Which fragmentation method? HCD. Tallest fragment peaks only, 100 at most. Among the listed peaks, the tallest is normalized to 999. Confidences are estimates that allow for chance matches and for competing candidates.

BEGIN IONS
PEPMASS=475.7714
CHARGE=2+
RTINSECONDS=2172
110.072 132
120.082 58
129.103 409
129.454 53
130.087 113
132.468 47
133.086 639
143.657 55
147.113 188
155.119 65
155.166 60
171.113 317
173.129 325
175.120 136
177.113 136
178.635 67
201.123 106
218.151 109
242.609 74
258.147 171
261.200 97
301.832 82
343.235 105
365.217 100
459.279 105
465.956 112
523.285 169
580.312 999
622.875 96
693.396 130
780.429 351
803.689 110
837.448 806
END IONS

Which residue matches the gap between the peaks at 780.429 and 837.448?
Difference 57.019, in line with glycine (G) (residue mass 57.021).

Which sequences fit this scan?
IGSIGGTFAK
Confidence: confident

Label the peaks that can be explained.
120.082: imm. F, 129.103: y1-18, 130.087: y1-17, 147.113: y1, 171.113: b2, 201.123: y2-17, 218.151: y2, 258.147: b3, 365.217: y3, 523.285: y5, 580.312: y6, 693.396: y7, 780.429: y8, 837.448: y9

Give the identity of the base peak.
Peak m/z 580.312 -> y6: the last 6 residues (GGTFAK), charge 1+.

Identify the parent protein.
Lipoamide acyltransferase component of branched-chain alpha-keto acid dehydrogenase complex, mitochondrial (DBT, P11182), residues 401 to 410.

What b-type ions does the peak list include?
b2 and b3.